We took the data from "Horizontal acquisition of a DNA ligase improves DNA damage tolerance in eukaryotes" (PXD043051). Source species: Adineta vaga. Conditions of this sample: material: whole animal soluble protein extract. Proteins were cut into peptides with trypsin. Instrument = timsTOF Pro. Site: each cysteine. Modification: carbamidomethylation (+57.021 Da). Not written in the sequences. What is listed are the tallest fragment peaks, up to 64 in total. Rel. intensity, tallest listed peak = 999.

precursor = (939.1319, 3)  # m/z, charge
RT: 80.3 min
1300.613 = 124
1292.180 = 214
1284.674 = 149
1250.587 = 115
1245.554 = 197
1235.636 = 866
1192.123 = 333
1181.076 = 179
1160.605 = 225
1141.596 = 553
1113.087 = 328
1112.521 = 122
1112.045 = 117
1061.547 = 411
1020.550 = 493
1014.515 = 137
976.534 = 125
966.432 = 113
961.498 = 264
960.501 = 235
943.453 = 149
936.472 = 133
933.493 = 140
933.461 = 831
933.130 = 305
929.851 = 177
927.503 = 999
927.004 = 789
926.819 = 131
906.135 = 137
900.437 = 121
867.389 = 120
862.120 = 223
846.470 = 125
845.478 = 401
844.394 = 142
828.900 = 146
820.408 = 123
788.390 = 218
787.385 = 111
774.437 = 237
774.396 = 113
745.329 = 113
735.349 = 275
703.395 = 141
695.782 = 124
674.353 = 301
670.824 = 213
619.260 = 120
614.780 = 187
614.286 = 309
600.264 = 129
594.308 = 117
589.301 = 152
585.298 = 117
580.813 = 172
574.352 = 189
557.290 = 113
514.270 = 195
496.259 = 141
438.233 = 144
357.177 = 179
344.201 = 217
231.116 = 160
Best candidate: ENIVHNCVFNIEWVTDAAEKEVAK
Reliability: 0.99
Chemical formula: C124H191N33O40S
Theoretical neutral mass: 2814.3647 Da
Precursor error: +3.3 ppm
Share of listed intensity explained: 34%
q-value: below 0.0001
Observed mass: 2814.374 Da
Stretches of unproven order: E1-I3, V4-H5, N6-C7, F9-N10, K20-K24
Annotation: y5+ 574.352, y6+ 703.395, y7+ 774.437, y8+ 845.478, y9+ 960.501, y10+ 1061.547, y11+ 1160.605, y11++ 580.813, y19++ 1112.045, y21+++ 820.408, b3+ 357.177, b7+ 867.389, b8+ 966.432, b10++ 614.286, b11++ 670.824, b12++ 735.349, b4-H2O+ 438.233, b19-H2O++ 1112.521, precursor-H2O+++ 933.130, precursor-NH3+++ 933.461, y9+ M+1 961.498